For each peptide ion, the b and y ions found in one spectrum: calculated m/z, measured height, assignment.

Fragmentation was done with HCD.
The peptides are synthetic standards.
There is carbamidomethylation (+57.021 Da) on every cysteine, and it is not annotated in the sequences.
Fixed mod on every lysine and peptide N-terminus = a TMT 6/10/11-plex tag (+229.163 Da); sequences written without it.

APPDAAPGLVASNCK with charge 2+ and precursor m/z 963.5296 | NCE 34
301.207 64 b1+
376.276 13 y1+
398.260 7 b2+
536.306 8 y2+
587.826 9 y9++
610.340 35 b4+
623.345 1 y10++
650.349 7 y3+
681.377 10 b5+
737.381 14 y4+
752.414 17 b6+
764.903 4 y13++
808.418 19 y5+
813.430 100 y14++
849.467 1 b7+
906.488 2 b8+
907.487 10 y6+
1019.572 3 b9+
1020.571 3 y7+
1077.592 3 y8+
1118.641 2 b10+
1174.645 41 y9+
1189.678 1 b11+
1245.682 6 y10+
1316.719 12 y11+
1431.746 1 y12+
1528.799 3 y13+
1625.852 7 y14+

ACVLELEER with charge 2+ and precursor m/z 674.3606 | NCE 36
175.119 68 y1+
301.207 25 b1+
304.162 100 y2+
461.238 26 b2+
546.288 33 y4+
560.306 43 b3+
673.390 45 b4+
675.331 8 y5+
788.415 14 y6+
802.433 92 b5+
887.483 12 y7+
915.517 33 b6+
1044.560 45 b7+
1047.514 25 y8+
1173.602 17 b8+

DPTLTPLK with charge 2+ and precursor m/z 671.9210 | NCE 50
345.197 100 b1+
376.276 43 y1+
442.250 7 b2+
489.360 8 y2+
543.298 16 b3+
586.413 24 y3+
656.382 6 b4+
687.460 4 y4+
757.429 2 b5+
998.645 1 y7+